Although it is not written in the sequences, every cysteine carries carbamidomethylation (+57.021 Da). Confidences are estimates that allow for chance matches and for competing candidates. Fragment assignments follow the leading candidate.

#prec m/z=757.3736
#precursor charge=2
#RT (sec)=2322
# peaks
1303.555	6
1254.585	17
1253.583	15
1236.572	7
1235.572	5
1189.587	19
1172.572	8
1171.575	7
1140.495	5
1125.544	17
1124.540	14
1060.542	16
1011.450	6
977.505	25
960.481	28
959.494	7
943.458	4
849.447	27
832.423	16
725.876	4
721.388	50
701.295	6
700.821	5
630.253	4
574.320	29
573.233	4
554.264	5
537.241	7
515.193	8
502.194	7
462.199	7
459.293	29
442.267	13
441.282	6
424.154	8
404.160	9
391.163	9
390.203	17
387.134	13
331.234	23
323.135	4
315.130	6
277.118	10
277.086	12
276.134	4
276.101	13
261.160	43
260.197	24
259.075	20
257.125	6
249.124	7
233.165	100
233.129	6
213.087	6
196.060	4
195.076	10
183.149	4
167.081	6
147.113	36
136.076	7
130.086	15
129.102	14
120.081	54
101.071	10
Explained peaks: 147.113 y1 +K | 260.197 y2 +L | 331.234 y3 +A | 459.293 y4 +Q | 574.320 y5 +D | 721.388 y6 +F | 849.447 y7 +Q | 977.505 y8 +Q | 1124.540 y9 +M[+15.9949] | 1253.583 y10 +Q[+0.9840] | 261.160 b2 +LF | 390.203 b3 +Q[+0.9840] | 537.241 b4 +M[+15.9949] | 129.102 y1-H2O | 130.086 y1-NH3 | 441.282 y4-H2O | 442.267 y4-NH3 | 832.423 y7-NH3 | 959.494 y8-H2O | 960.481 y8-NH3 | 1060.542 y9-CH4SO | 554.264 y9-NH3++ | 1189.587 y10-CH4SO | 1235.572 y10-H2O | 233.165 a2 | 249.124 internal FQ[+0.9840]-CO | 257.125 internal QQ | 276.101 internal M[+15.9949]Q | 276.134 internal QF | 277.086 internal Q[+0.9840]M[+15.9949] | 277.118 internal FQ[+0.9840] | 315.130 internal DQA | 391.163 internal QFD | 404.160 internal M[+15.9949]QQ | 424.154 internal FQ[+0.9840]M[+15.9949] | 462.199 internal FDQA | 101.071 imm(Q) | 120.081 imm(F) | 1125.544 y9 M+1 | 1236.572 y10-H2O M+1 | 1254.585 y10 M+1
Suggested sequence: LFQ[+0.9840]M[+15.9949]QQFDQALK - 0.99
Modified residues: deamidation on Q3 and oxidation on M4; Formula: C68H104N16O21S; Calculated mass: 1512.7283 Da; Bonds covered: 10 of 11; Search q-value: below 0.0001; Observed mass: 1512.733 Da; Order taken from the database: L1-F2

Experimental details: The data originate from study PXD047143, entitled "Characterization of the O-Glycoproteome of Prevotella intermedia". Organism(s): Prevotella intermedia ATCC 25611 = DSM 20706. Experimental condition: strain: ATCC 25611. Digest: trypsin. Acquired on Orbitrap Fusion Lumos.